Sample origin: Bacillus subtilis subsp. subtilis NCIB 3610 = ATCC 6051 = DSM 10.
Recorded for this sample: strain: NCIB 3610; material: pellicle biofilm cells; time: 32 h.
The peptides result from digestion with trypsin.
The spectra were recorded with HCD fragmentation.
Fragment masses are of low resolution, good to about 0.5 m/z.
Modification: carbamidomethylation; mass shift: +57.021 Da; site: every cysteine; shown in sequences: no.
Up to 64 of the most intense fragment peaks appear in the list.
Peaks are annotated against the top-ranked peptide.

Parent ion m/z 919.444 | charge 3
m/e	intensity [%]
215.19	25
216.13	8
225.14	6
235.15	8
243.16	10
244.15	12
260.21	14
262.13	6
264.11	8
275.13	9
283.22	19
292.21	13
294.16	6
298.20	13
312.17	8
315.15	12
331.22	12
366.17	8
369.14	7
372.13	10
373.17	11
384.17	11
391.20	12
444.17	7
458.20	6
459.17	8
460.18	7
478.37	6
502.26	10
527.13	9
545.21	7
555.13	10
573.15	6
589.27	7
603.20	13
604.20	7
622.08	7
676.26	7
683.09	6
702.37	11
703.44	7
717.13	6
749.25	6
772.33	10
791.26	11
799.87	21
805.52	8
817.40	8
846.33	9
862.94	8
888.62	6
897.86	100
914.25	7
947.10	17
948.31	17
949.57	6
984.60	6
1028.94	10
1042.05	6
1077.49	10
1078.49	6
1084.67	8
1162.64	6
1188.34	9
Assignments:
y2: 275.13
y5: 502.26
y7: 702.37
y8: 817.40
y10: 1077.49
y14²⁺: 799.87
y16²⁺: 897.86
y17²⁺: 947.10
y18²⁺: 1028.94
b2: 243.16
b5: 573.15
b2-H2O: 225.14
b3-H2O: 312.17
b4-H2O: 369.14
b5-H2O: 555.13
b7-H2O: 846.33
a2: 215.19
a5: 545.21
y6 or y11²⁺: 603.20
y10 isotope: 1078.49
Potential peptides: {"ELSGWQYVPVTCMQEMDVTGGLKK": "99%"}
Modifications: only the fixed ones | Formula: C120H190N30O38S3 | Intensity explained: 44% | Bonds covered: 11 of 23 | Protein match: Chorismate mutase AroH (aroH, P19080) | Organism: Bacillus subtilis | Measured neutral mass: 2755.310 Da | Order taken from the database: E1-L2, S3-W5, P9-V10, T11-Q14, E15-M16, V18-T19, G20-L22